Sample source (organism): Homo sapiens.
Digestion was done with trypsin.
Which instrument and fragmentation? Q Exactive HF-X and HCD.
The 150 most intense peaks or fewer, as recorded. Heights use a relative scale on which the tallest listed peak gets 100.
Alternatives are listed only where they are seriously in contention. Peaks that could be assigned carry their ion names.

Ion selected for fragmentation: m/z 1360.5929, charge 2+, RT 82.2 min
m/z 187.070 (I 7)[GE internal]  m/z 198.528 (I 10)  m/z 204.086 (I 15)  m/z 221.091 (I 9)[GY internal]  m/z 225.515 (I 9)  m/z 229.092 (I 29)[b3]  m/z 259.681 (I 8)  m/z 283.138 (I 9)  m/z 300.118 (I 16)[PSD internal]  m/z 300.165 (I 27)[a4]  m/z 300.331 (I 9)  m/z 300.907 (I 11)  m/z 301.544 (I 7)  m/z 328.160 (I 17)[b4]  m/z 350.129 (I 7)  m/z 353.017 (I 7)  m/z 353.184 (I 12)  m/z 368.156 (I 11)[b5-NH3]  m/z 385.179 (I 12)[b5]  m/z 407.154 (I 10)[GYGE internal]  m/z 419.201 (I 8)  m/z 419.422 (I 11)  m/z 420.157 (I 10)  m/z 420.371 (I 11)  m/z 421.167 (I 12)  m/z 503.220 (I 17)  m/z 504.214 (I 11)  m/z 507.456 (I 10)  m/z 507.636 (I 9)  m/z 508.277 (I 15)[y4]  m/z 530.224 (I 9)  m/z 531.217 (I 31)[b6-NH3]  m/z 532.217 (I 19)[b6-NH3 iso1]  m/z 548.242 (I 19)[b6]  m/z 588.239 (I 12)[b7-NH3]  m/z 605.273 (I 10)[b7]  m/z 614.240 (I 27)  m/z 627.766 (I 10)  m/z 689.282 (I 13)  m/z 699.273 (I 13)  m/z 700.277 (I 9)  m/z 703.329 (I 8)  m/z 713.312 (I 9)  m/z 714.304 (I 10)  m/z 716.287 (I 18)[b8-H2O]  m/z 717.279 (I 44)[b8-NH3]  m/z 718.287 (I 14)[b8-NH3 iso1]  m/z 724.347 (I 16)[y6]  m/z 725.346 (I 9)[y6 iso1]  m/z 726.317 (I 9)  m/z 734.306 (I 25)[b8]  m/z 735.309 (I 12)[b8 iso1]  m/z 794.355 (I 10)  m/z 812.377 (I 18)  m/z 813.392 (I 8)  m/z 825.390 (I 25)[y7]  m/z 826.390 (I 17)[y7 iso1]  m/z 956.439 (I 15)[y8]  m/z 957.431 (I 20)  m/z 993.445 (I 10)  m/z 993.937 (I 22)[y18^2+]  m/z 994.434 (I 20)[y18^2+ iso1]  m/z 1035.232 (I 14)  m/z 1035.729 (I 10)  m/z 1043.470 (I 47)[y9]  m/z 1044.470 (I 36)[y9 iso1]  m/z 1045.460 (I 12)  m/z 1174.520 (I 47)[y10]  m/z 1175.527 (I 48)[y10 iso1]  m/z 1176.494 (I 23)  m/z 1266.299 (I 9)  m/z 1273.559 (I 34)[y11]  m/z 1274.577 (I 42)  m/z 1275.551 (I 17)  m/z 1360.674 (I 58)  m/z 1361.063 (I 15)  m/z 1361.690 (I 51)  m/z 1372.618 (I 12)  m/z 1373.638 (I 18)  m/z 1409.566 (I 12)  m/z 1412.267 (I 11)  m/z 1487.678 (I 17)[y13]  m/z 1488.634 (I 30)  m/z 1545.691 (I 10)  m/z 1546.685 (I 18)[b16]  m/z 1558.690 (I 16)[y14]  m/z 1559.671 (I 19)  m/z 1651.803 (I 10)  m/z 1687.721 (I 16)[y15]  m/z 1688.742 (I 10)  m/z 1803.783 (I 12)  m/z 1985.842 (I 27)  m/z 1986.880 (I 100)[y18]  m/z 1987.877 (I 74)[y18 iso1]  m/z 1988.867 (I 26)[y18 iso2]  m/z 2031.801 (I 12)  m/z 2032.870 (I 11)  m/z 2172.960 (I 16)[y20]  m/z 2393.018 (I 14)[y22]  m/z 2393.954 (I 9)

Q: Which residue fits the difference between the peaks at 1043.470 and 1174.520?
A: The gap equals 131.050 and corresponds to methionine (M), which has a residue mass of 131.040.

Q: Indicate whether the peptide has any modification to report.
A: Yes, as follows: deamidation on Q12.

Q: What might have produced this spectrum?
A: {"GGNVGYGEPSDQ[Deamidated]ADVVMSMTTDDFVK": 0.90}

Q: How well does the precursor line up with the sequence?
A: +3.1 ppm, based on a calculated m/z of 1360.5887.

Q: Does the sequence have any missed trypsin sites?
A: Missed sites: 0.